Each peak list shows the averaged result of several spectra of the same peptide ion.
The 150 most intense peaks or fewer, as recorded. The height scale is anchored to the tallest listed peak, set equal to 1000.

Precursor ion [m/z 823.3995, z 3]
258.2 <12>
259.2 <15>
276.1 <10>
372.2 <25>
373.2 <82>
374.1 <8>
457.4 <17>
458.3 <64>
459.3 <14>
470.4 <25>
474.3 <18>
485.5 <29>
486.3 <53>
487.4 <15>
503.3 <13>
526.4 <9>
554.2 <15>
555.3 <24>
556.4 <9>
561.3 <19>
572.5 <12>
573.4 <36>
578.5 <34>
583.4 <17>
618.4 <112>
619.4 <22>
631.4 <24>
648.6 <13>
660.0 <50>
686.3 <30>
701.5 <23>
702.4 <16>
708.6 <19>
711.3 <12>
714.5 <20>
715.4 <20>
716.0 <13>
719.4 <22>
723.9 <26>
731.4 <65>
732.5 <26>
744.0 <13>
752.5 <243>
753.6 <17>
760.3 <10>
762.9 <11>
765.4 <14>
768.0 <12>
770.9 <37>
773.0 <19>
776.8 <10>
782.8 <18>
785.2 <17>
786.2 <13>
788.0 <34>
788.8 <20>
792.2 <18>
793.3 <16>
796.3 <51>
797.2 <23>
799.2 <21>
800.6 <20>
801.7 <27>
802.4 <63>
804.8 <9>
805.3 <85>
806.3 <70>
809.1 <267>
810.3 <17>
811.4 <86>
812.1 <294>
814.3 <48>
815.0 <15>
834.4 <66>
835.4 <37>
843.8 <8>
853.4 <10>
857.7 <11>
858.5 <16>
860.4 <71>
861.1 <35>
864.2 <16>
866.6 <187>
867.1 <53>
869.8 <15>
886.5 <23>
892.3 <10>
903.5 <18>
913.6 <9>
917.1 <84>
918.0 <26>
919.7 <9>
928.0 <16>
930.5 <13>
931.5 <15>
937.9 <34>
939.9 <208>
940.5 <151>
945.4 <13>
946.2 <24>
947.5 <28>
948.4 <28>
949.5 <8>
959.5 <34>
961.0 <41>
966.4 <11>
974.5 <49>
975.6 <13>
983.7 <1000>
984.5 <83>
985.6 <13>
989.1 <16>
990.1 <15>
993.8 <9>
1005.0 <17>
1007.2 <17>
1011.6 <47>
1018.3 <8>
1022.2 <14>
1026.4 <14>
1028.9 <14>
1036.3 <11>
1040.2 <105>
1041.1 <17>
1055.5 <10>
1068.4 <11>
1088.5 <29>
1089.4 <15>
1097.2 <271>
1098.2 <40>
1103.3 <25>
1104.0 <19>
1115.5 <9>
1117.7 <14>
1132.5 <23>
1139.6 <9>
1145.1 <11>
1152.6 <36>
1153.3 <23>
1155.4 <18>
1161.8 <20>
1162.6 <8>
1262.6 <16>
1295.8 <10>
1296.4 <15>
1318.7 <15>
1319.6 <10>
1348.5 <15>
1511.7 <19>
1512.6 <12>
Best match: QFNISFDIGQYSEHAIGSGNGVK
Match confidence: almost certain
Elemental formula: C109H162N30O36; Calculated mass: 2467.1768 Da; Share of listed intensity explained: 50%; Bonds covered: 14 of 22
Peak annotations: [(372.2, "b3-H2O"), (373.2, "b3-NH3"), (374.1, "b3-NH3 isotope"), (470.4, "y10++"), (486.3, "b4-NH3"), (487.4, "b4-NH3 isotope"), (578.5, "y12++"), (618.4, "y7"), (619.4, "y7 isotope"), (660.0, "y13++"), (714.5, "y8-NH3"), (719.4, "b6-H2O"), (723.9, "y14++"), (731.4, "y8"), (732.5, "y8 isotope"), (752.5, "y15++"), (802.4, "y9"), (809.1, "y16++"), (866.6, "y17++"), (917.1, "b16-H2O++"), (939.9, "y18++"), (947.5, "b8-H2O"), (948.4, "b8-NH3"), (949.5, "b8-NH3 isotope"), (983.7, "y19++"), (1040.2, "y20++"), (1097.2, "y21++"), (1132.5, "b10-H2O")]

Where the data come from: The sample is from Schizosaccharomyces pombe. These are CID spectra. Fragment m/z values are accurate only to about 0.5.